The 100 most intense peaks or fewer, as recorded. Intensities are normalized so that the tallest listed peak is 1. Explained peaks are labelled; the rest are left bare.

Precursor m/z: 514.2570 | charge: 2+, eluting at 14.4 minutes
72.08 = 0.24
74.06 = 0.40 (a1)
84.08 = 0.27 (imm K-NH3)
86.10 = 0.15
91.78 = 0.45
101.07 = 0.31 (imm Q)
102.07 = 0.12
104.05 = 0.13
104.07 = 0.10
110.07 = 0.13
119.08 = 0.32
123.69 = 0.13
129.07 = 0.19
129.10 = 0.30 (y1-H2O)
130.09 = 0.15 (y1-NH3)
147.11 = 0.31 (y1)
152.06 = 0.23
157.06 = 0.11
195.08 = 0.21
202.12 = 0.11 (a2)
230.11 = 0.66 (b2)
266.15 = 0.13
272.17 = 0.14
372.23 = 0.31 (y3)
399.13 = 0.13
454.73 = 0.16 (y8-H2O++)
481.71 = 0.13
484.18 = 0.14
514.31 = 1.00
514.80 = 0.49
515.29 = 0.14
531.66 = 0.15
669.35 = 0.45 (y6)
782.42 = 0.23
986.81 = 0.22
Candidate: TQEPAEPQK (prob. 0.98)
Mods: none
Molecular formula: C43H70N12O17
Calculated mass: 1026.4982 Da
Mass error: +1.2 ppm
Protein match: Microtubule-associated protein 1A (Map1a, Q9QYR6)
Residues: 1113-1121
Residues whose order the peaks leave open: T1-Q2, P4-E6, P7-Q8

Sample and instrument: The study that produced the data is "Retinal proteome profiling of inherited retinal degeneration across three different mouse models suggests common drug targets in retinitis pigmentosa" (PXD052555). Biological source: Mus musculus. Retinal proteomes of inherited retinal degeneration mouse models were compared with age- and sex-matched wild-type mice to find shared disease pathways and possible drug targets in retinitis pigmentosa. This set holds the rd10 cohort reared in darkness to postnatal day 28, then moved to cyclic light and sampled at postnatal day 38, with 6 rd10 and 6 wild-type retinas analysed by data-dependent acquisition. Recorded for this sample: material: retina; genotype: Pde6b rd10 homozygous; health: retinitis pigmentosa model; time: postnatal day 38; setting: dark rearing to postnatal day 28, then cyclic light rearing for 9 days; sex: female. Digested with trypsin. Setup: Q Exactive, HCD.